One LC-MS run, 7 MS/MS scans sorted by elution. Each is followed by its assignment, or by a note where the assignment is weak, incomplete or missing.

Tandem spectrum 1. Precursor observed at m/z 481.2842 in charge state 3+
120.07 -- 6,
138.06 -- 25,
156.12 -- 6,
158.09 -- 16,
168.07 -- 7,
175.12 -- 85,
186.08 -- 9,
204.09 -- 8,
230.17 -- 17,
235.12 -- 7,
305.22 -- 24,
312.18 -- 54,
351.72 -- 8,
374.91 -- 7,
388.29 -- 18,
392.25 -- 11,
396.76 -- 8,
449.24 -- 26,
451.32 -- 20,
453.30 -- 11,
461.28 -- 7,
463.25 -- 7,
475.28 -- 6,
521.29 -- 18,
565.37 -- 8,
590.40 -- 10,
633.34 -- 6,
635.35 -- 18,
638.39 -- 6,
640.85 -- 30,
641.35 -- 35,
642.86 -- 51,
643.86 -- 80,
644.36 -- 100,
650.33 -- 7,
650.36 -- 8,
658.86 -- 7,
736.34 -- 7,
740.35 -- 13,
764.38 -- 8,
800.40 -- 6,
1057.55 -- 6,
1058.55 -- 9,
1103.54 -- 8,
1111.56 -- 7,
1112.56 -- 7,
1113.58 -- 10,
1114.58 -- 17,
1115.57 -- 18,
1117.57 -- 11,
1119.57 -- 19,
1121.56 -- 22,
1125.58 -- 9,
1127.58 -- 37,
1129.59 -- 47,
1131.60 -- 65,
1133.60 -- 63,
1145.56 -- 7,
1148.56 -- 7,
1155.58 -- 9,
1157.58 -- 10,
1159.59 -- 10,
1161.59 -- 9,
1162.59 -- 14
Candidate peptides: {"[TMTpro]-SEENAK[TMTpro]R": "80%", "[TMTpro]-SEEGK[TMTpro]QR": "10%"}
The evidence is split between these peptides.
Peak labels (top candidate):
120.07 -- 6 (?),
138.06 -- 25 (?),
156.12 -- 6 (?),
158.09 -- 16 (y1-NH3),
168.07 -- 7 (?),
175.12 -- 85 (y1),
186.08 -- 9 (?),
204.09 -- 8 (?),
230.17 -- 17 (?),
235.12 -- 7 (?),
305.22 -- 24 (intact tag),
312.18 -- 54 (?),
351.72 -- 8 (?),
374.91 -- 7 (?),
388.29 -- 18 (?),
392.25 -- 11 (b1),
396.76 -- 8 (y4^2),
449.24 -- 26 (?),
451.32 -- 20 (?),
453.30 -- 11 (?),
461.28 -- 7 (y5^2),
463.25 -- 7 (?),
475.28 -- 6 (parent-H2O^3),
521.29 -- 18 (b2),
565.37 -- 8 (?),
590.40 -- 10 (y2-NH3),
633.34 -- 6 (?),
635.35 -- 18 (?),
638.39 -- 6 (?),
640.85 -- 30 (?),
641.35 -- 35 (?),
642.86 -- 51 (?),
643.86 -- 80 (?),
644.36 -- 100 (?),
650.33 -- 7 (b3),
650.36 -- 8 (?),
658.86 -- 7 (?),
736.34 -- 7 (?),
740.35 -- 13 (?),
764.38 -- 8 (b4),
800.40 -- 6 (?),
1057.55 -- 6 (?),
1058.55 -- 9 (?),
1103.54 -- 8 (?),
1111.56 -- 7 (?),
1112.56 -- 7 (?),
1113.58 -- 10 (?),
1114.58 -- 17 (?),
1115.57 -- 18 (?),
1117.57 -- 11 (?),
1119.57 -- 19 (?),
1121.56 -- 22 (?),
1125.58 -- 9 (?),
1127.58 -- 37 (?),
1129.59 -- 47 (?),
1131.60 -- 65 (?),
1133.60 -- 63 (?),
1145.56 -- 7 (?),
1148.56 -- 7 (?),
1155.58 -- 9 (?),
1157.58 -- 10 (?),
1159.59 -- 10 (?),
1161.59 -- 9 (?),
1162.59 -- 14 (?)

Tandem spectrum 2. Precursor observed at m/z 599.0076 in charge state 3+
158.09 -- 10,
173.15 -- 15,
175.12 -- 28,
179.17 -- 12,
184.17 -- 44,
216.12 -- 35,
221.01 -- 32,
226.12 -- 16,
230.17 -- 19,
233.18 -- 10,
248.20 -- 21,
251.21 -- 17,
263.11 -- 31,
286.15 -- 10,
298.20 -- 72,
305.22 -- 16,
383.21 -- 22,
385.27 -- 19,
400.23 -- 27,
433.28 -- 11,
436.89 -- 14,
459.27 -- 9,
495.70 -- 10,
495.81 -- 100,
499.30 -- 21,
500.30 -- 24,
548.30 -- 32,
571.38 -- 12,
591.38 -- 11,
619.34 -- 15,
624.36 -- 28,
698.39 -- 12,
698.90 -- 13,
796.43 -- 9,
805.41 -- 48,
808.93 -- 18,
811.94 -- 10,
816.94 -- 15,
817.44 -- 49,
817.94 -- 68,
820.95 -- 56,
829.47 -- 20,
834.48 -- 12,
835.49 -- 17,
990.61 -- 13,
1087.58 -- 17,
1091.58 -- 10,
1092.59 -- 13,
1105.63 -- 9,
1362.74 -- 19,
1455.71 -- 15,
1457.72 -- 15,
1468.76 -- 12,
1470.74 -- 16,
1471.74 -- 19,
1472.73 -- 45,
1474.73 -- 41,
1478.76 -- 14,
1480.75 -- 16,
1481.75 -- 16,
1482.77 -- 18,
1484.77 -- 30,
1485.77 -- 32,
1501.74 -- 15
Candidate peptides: {"[TMTpro]-QDAADTGK[TMTpro]PQR": "99%"}
Theoretical neutral mass: 1793.9881 Da | Matched intensity: 29% | Species: Mus musculus
Peak labels:
158.09 -- 10 (y1-NH3),
173.15 -- 15 (?),
175.12 -- 28 (y1),
179.17 -- 12 (?),
184.17 -- 44 (?),
216.12 -- 35 (?),
221.01 -- 32 (?),
226.12 -- 16 (?),
230.17 -- 19 (?),
233.18 -- 10 (?),
248.20 -- 21 (?),
251.21 -- 17 (?),
263.11 -- 31 (?),
286.15 -- 10 (y2-NH3),
298.20 -- 72 (?),
305.22 -- 16 (intact tag),
383.21 -- 22 (y3-NH3),
385.27 -- 19 (?),
400.23 -- 27 (y3),
433.28 -- 11 (b1),
436.89 -- 14 (?),
459.27 -- 9 (?),
495.70 -- 10 (?),
495.81 -- 100 (y6^2),
499.30 -- 21 (?),
500.30 -- 24 (?),
548.30 -- 32 (b2),
571.38 -- 12 (?),
591.38 -- 11 (int(TGK[TMTpro])),
619.34 -- 15 (b3),
624.36 -- 28 (y9^2),
698.39 -- 12 (b8^2),
698.90 -- 13 (b8^2 isotope),
796.43 -- 9 (?),
805.41 -- 48 (b5),
808.93 -- 18 (?),
811.94 -- 10 (?),
816.94 -- 15 (?),
817.44 -- 49 (?),
817.94 -- 68 (?),
820.95 -- 56 (?),
829.47 -- 20 (?),
834.48 -- 12 (?),
835.49 -- 17 (?),
990.61 -- 13 (y6),
1087.58 -- 17 (?),
1091.58 -- 10 (?),
1092.59 -- 13 (?),
1105.63 -- 9 (y7),
1362.74 -- 19 (y10),
1455.71 -- 15 (?),
1457.72 -- 15 (?),
1468.76 -- 12 (?),
1470.74 -- 16 (?),
1471.74 -- 19 (?),
1472.73 -- 45 (?),
1474.73 -- 41 (?),
1478.76 -- 14 (?),
1480.75 -- 16 (?),
1481.75 -- 16 (?),
1482.77 -- 18 (?),
1484.77 -- 30 (?),
1485.77 -- 32 (?),
1501.74 -- 15 (?)

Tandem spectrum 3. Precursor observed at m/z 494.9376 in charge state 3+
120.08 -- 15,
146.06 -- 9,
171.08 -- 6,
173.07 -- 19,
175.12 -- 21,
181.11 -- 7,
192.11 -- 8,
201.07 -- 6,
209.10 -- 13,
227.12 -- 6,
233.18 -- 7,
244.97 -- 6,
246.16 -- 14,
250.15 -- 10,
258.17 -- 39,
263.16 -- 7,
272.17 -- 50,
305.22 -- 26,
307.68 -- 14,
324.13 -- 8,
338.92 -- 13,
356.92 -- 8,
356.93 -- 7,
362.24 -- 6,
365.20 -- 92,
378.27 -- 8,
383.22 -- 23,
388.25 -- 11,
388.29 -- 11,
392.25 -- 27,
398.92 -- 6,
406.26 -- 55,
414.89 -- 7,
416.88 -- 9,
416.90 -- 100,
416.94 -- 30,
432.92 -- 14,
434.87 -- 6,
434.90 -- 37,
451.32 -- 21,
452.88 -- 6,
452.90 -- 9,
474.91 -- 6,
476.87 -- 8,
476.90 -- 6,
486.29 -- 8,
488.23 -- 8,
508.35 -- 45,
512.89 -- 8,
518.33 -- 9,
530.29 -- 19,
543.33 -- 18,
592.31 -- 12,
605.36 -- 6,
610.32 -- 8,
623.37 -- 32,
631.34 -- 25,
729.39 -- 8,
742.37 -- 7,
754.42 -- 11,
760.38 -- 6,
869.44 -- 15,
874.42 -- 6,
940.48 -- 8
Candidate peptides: {"[TMTpro]-THADMDGK[TMTpro]": "99%"}
Theoretical neutral mass: 1481.7794 Da | Matched intensity: 40% | Species: Mus musculus
Peak labels:
120.08 -- 15 (?),
146.06 -- 9 (?),
171.08 -- 6 (?),
173.07 -- 19 (?),
175.12 -- 21 (?),
181.11 -- 7 (?),
192.11 -- 8 (?),
201.07 -- 6 (?),
209.10 -- 13 (?),
227.12 -- 6 (?),
233.18 -- 7 (?),
244.97 -- 6 (?),
246.16 -- 14 (?),
250.15 -- 10 (?),
258.17 -- 39 (?),
263.16 -- 7 (b2-H2O^2),
272.17 -- 50 (b2^2),
305.22 -- 26 (intact tag),
307.68 -- 14 (b3^2),
324.13 -- 8 (int(HAD)),
338.92 -- 13 (?),
356.92 -- 8 (?),
356.93 -- 7 (?),
362.24 -- 6 (?),
365.20 -- 92 (b4^2),
378.27 -- 8 (a1),
383.22 -- 23 (?),
388.25 -- 11 (?),
388.29 -- 11 (?),
392.25 -- 27 (?),
398.92 -- 6 (?),
406.26 -- 55 (b1),
414.89 -- 7 (?),
416.88 -- 9 (?),
416.90 -- 100 (?),
416.94 -- 30 (?),
432.92 -- 14 (?),
434.87 -- 6 (?),
434.90 -- 37 (?),
451.32 -- 21 (y1),
452.88 -- 6 (?),
452.90 -- 9 (?),
474.91 -- 6 (?),
476.87 -- 8 (?),
476.90 -- 6 (?),
486.29 -- 8 (?),
488.23 -- 8 (b6^2),
508.35 -- 45 (y2),
512.89 -- 8 (?),
518.33 -- 9 (?),
530.29 -- 19 (?),
543.33 -- 18 (b2),
592.31 -- 12 (?),
605.36 -- 6 (y3-H2O),
610.32 -- 8 (?),
623.37 -- 32 (y3),
631.34 -- 25 (?),
729.39 -- 8 (b4),
742.37 -- 7 (?),
754.42 -- 11 (y4),
760.38 -- 6 (?),
869.44 -- 15 (y5),
874.42 -- 6 (?),
940.48 -- 8 (y6)

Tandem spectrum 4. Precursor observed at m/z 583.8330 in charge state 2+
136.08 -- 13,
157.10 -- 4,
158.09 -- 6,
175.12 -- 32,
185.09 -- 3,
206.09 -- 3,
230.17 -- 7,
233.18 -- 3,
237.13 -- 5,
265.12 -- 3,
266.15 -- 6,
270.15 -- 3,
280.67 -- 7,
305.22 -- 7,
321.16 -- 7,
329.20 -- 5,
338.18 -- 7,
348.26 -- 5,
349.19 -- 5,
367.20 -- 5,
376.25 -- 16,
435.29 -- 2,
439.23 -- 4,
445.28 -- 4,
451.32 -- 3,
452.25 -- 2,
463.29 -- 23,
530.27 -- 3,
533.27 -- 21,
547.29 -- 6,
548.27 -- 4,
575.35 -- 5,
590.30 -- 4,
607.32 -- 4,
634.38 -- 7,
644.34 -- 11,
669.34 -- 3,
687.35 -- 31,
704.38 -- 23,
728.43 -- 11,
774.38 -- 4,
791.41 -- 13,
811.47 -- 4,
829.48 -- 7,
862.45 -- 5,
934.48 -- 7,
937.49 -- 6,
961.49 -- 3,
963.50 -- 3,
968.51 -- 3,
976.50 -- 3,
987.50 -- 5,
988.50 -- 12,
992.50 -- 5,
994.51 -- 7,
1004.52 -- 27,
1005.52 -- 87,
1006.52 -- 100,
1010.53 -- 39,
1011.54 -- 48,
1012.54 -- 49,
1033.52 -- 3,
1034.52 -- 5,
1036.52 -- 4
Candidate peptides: {"[TMTpro]-ASPPATYR": "99%"}
Theoretical neutral mass: 1165.6416 Da | Matched intensity: 32% | Species: Mus musculus
Peak labels:
136.08 -- 13 (Imm-Y),
157.10 -- 4 (?),
158.09 -- 6 (y1-NH3),
175.12 -- 32 (y1),
185.09 -- 3 (?),
206.09 -- 3 (?),
230.17 -- 7 (?),
233.18 -- 3 (?),
237.13 -- 5 (?),
265.12 -- 3 (?),
266.15 -- 6 (int(PPA)),
270.15 -- 3 (int(PAT)),
280.67 -- 7 (?),
305.22 -- 7 (intact tag),
321.16 -- 7 (y2-NH3),
329.20 -- 5 (?),
338.18 -- 7 (y2),
348.26 -- 5 (a1),
349.19 -- 5 (?),
367.20 -- 5 (int(PPAT)),
376.25 -- 16 (b1),
435.29 -- 2 (a2),
439.23 -- 4 (y3),
445.28 -- 4 (b2-H2O),
451.32 -- 3 (?),
452.25 -- 2 (?),
463.29 -- 23 (b2),
530.27 -- 3 (int(PPATY)),
533.27 -- 21 (?),
547.29 -- 6 (?),
548.27 -- 4 (?),
575.35 -- 5 (?),
590.30 -- 4 (y5-NH3),
607.32 -- 4 (y5),
634.38 -- 7 (?),
644.34 -- 11 (?),
669.34 -- 3 (?),
687.35 -- 31 (y6-NH3),
704.38 -- 23 (y6),
728.43 -- 11 (b5),
774.38 -- 4 (y7-NH3),
791.41 -- 13 (y7),
811.47 -- 4 (b6-H2O),
829.48 -- 7 (b6),
862.45 -- 5 (?),
934.48 -- 7 (?),
937.49 -- 6 (?),
961.49 -- 3 (?),
963.50 -- 3 (?),
968.51 -- 3 (?),
976.50 -- 3 (?),
987.50 -- 5 (?),
988.50 -- 12 (?),
992.50 -- 5 (?),
994.51 -- 7 (?),
1004.52 -- 27 (?),
1005.52 -- 87 (?),
1006.52 -- 100 (?),
1010.53 -- 39 (?),
1011.54 -- 48 (?),
1012.54 -- 49 (?),
1033.52 -- 3 (?),
1034.52 -- 5 (?),
1036.52 -- 4 (?)

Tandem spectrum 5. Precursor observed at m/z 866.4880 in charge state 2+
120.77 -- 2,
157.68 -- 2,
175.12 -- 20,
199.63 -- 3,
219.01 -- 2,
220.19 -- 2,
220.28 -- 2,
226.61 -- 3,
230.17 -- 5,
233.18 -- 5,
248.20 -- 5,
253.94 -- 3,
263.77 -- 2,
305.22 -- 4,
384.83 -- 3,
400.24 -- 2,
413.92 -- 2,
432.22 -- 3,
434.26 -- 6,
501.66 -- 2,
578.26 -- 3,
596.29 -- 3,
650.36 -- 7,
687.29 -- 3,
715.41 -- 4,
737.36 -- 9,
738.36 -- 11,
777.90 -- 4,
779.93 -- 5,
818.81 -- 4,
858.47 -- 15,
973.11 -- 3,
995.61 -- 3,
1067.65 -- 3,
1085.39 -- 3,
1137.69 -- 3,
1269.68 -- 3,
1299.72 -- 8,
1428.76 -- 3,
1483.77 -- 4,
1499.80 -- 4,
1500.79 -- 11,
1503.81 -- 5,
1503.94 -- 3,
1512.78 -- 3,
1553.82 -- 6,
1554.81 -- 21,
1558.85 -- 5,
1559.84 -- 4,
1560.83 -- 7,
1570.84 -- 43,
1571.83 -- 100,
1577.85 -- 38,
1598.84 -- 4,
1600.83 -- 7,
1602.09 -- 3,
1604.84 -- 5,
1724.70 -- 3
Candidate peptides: {"[TMTpro]-EK[TMTpro]EAAYQER": "90%"}
Theoretical neutral mass: 1730.9448 Da | Matched intensity: 11% | Species: Mus musculus
Peak labels:
120.77 -- 2 (?),
157.68 -- 2 (?),
175.12 -- 20 (y1),
199.63 -- 3 (?),
219.01 -- 2 (?),
220.19 -- 2 (?),
220.28 -- 2 (?),
226.61 -- 3 (?),
230.17 -- 5 (?),
233.18 -- 5 (?),
248.20 -- 5 (?),
253.94 -- 3 (?),
263.77 -- 2 (?),
305.22 -- 4 (intact tag),
384.83 -- 3 (?),
400.24 -- 2 (?),
413.92 -- 2 (?),
432.22 -- 3 (y3),
434.26 -- 6 (b1),
501.66 -- 2 (?),
578.26 -- 3 (y4-NH3),
596.29 -- 3 (?),
650.36 -- 7 (?),
687.29 -- 3 (?),
715.41 -- 4 (?),
737.36 -- 9 (y6),
738.36 -- 11 (?),
777.90 -- 4 (?),
779.93 -- 5 (?),
818.81 -- 4 (?),
858.47 -- 15 (?),
973.11 -- 3 (?),
995.61 -- 3 (b3),
1067.65 -- 3 (?),
1085.39 -- 3 (?),
1137.69 -- 3 (b5),
1269.68 -- 3 (?),
1299.72 -- 8 (?),
1428.76 -- 3 (?),
1483.77 -- 4 (?),
1499.80 -- 4 (?),
1500.79 -- 11 (?),
1503.81 -- 5 (?),
1503.94 -- 3 (?),
1512.78 -- 3 (?),
1553.82 -- 6 (?),
1554.81 -- 21 (?),
1558.85 -- 5 (?),
1559.84 -- 4 (?),
1560.83 -- 7 (?),
1570.84 -- 43 (?),
1571.83 -- 100 (?),
1577.85 -- 38 (?),
1598.84 -- 4 (?),
1600.83 -- 7 (?),
1602.09 -- 3 (?),
1604.84 -- 5 (?),
1724.70 -- 3 (?)

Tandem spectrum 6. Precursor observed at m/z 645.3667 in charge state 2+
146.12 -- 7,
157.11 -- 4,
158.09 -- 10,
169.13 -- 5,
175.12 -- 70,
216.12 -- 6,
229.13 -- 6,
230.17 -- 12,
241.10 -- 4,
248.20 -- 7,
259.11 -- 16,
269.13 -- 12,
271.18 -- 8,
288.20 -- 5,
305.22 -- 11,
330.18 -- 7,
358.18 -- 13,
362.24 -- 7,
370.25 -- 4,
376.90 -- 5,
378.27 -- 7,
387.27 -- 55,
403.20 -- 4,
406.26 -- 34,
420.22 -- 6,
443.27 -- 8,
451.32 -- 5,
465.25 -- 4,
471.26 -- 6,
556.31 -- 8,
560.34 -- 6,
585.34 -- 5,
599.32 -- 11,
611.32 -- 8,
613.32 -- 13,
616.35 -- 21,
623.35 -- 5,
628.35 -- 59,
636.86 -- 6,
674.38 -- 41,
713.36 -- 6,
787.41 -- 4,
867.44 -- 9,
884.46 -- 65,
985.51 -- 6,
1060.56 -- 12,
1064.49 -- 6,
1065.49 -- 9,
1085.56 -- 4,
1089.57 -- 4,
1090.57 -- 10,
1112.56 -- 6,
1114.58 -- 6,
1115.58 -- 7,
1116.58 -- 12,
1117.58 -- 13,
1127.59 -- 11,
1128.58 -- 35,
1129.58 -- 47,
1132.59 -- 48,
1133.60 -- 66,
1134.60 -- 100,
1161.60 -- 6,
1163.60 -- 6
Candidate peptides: {"[TMTpro]-TPGNPVSSAR": "99%"}
Theoretical neutral mass: 1288.7060 Da | Matched intensity: 32% | Species: Mus musculus
Peak labels:
146.12 -- 7 (?),
157.11 -- 4 (y1-H2O),
158.09 -- 10 (y1-NH3),
169.13 -- 5 (?),
175.12 -- 70 (y1),
216.12 -- 6 (?),
229.13 -- 6 (y2-NH3),
230.17 -- 12 (?),
241.10 -- 4 (?),
248.20 -- 7 (?),
259.11 -- 16 (?),
269.13 -- 12 (int(PGN)),
271.18 -- 8 (?),
288.20 -- 5 (?),
305.22 -- 11 (intact tag),
330.18 -- 7 (?),
358.18 -- 13 (?),
362.24 -- 7 (?),
370.25 -- 4 (?),
376.90 -- 5 (?),
378.27 -- 7 (a1),
387.27 -- 55 (?),
403.20 -- 4 (y4-NH3),
406.26 -- 34 (b1),
420.22 -- 6 (y4),
443.27 -- 8 (?),
451.32 -- 5 (?),
465.25 -- 4 (int(PGNPV)),
471.26 -- 6 (?),
556.31 -- 8 (?),
560.34 -- 6 (b3),
585.34 -- 5 (?),
599.32 -- 11 (y6-NH3),
611.32 -- 8 (?),
613.32 -- 13 (?),
616.35 -- 21 (y6),
623.35 -- 5 (?),
628.35 -- 59 (?),
636.86 -- 6 (?),
674.38 -- 41 (b4),
713.36 -- 6 (y7-NH3),
787.41 -- 4 (y8),
867.44 -- 9 (y9-NH3),
884.46 -- 65 (y9),
985.51 -- 6 (?),
1060.56 -- 12 (?),
1064.49 -- 6 (?),
1065.49 -- 9 (?),
1085.56 -- 4 (?),
1089.57 -- 4 (?),
1090.57 -- 10 (?),
1112.56 -- 6 (?),
1114.58 -- 6 (?),
1115.58 -- 7 (?),
1116.58 -- 12 (?),
1117.58 -- 13 (?),
1127.59 -- 11 (?),
1128.58 -- 35 (?),
1129.58 -- 47 (?),
1132.59 -- 48 (?),
1133.60 -- 66 (?),
1134.60 -- 100 (?),
1161.60 -- 6 (?),
1163.60 -- 6 (?)

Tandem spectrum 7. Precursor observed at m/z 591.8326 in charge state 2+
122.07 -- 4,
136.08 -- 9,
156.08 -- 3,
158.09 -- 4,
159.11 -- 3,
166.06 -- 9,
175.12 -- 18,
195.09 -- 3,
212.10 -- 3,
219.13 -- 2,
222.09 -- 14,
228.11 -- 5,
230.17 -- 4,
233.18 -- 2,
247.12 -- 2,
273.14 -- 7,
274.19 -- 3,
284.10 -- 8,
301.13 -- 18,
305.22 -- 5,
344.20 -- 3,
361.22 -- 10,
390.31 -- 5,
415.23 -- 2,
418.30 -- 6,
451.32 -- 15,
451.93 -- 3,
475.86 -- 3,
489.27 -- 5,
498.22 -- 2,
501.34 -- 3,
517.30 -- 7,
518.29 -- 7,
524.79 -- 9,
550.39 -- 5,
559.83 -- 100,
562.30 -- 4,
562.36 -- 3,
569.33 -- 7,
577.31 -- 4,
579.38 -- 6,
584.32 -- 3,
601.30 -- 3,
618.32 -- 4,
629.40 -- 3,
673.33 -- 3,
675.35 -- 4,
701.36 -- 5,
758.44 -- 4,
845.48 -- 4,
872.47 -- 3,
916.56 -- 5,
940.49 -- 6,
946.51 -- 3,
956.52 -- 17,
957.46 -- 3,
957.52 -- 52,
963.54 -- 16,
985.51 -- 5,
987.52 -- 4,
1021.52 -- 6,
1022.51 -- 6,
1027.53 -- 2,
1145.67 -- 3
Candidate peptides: {"[TMTpro]-LM[Oxidation]QESVR": "90%"}
Theoretical neutral mass: 1181.6399 Da | Matched intensity: 36% | Species: Mus musculus
Peak labels:
122.07 -- 4 (?),
136.08 -- 9 (?),
156.08 -- 3 (?),
158.09 -- 4 (y1-NH3),
159.11 -- 3 (?),
166.06 -- 9 (?),
175.12 -- 18 (y1),
195.09 -- 3 (?),
212.10 -- 3 (?),
219.13 -- 2 (?),
222.09 -- 14 (?),
228.11 -- 5 (?),
230.17 -- 4 (?),
233.18 -- 2 (?),
247.12 -- 2 (?),
273.14 -- 7 (?),
274.19 -- 3 (y2),
284.10 -- 8 (?),
301.13 -- 18 (?),
305.22 -- 5 (intact tag),
344.20 -- 3 (y3-NH3),
361.22 -- 10 (y3),
390.31 -- 5 (a1),
415.23 -- 2 (?),
418.30 -- 6 (b1),
451.32 -- 15 (?),
451.93 -- 3 (?),
475.86 -- 3 (?),
489.27 -- 5 (?),
498.22 -- 2 (?),
501.34 -- 3 (b2-CH4SO),
517.30 -- 7 (?),
518.29 -- 7 (?),
524.79 -- 9 (?),
550.39 -- 5 (?),
559.83 -- 100 (parent-CH4SO^2),
562.30 -- 4 (?),
562.36 -- 3 (?),
569.33 -- 7 (?),
577.31 -- 4 (?),
579.38 -- 6 (?),
584.32 -- 3 (?),
601.30 -- 3 (y5-NH3),
618.32 -- 4 (y5),
629.40 -- 3 (b3-CH4SO),
673.33 -- 3 (?),
675.35 -- 4 (?),
701.36 -- 5 (y6-CH4SO),
758.44 -- 4 (b4-CH4SO),
845.48 -- 4 (b5-CH4SO),
872.47 -- 3 (?),
916.56 -- 5 (?),
940.49 -- 6 (?),
946.51 -- 3 (?),
956.52 -- 17 (?),
957.46 -- 3 (?),
957.52 -- 52 (?),
963.54 -- 16 (?),
985.51 -- 5 (?),
987.52 -- 4 (?),
1021.52 -- 6 (?),
1022.51 -- 6 (?),
1027.53 -- 2 (?),
1145.67 -- 3 (?)

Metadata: Taxonomy: Mus musculus. Tissue fractions separated on short gels, in-gel trypsin digestion, TMT 18-plex labelling, pooling, basic pH RP offline fractionation, then nano C18 RP LC-MS/MS (90 min) on Orbitrap Exploris 480 in data-dependent HCD mode. Recorded for this sample: run type: fraction series; material: cerebellum; fraction: 54. Enzyme used for proteolysis: trypsin. These are HCD spectra acquired on Orbitrap Exploris 480.